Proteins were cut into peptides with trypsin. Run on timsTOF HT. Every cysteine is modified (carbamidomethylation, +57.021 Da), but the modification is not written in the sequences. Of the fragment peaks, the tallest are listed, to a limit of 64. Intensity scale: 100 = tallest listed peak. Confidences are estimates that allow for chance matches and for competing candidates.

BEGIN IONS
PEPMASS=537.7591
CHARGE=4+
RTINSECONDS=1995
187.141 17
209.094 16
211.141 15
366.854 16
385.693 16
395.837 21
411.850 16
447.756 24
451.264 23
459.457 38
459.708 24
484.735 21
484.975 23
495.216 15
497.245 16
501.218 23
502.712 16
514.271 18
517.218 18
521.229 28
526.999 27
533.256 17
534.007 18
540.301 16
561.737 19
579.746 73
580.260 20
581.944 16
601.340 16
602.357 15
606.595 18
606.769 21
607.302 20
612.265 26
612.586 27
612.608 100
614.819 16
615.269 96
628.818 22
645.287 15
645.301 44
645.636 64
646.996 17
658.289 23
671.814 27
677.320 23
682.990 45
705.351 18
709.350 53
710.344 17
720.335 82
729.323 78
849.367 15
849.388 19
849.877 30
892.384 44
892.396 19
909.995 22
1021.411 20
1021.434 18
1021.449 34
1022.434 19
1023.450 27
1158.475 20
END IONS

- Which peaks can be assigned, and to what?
  - y3, 521.229
- y4, 658.289
- y5, 729.323
- y6, 892.384
- y7, 1021.434
- y8, 1158.475
- y8^2, 579.746
- y9^2, 615.269
- y10^2, 671.814
- y11^2, 720.335
- y13^2, 849.388
- y14^3, 612.265
- y14^4, 459.457
- y15^3, 645.301
- y16^3, 682.990
- b4, 451.264
- b6, 709.350
- b11^2, 628.818
- b12^2, 710.344
- y7-NH3^2, 502.712
- a2, 187.141
- prec-H2O^4, 533.256
- internal VHEE, 495.216
- y14^4 isotope, 459.708
- y15^3 isotope, 645.636
- y7 isotope, 1022.434

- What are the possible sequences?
  1) TLVHEEPIAHEYAHCWR - 99%